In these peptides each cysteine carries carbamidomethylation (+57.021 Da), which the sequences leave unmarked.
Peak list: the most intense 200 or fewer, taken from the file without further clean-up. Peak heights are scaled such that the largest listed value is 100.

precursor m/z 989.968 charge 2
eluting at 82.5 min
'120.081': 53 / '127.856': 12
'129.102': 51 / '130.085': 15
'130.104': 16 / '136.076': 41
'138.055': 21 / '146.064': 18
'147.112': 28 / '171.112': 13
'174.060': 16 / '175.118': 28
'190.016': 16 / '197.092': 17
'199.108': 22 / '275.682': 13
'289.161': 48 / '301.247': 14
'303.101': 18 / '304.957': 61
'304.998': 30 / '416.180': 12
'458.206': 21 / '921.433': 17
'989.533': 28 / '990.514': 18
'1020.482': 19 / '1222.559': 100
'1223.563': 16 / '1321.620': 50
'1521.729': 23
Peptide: PTMQSLVSDVESITSDNR - good
PTMs: none | Molecular formula: C80H135N23O33S | Share of listed intensity explained: 42% | Cleavages seen: 8 of 17 | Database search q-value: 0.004 | Order not fixed by the main ion series: P1-T2, M3-Q4, S5-L6, S8-D9, E11-D16
Annotated peaks:
1222.56: y11
1321.62: y12
289.16: y2
175.12: y1
1521.73: y14
199.11: b2
458.21: b4
1020.48: y9
921.43: y8
1223.56: y11 isotope
171.11: a2

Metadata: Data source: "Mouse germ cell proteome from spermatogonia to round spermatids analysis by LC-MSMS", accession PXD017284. The analysed material came from Mus musculus. The sample: material: male germ cells; fraction: fraction 2. Digestion: trypsin. Measured on Q Exactive HF (HCD).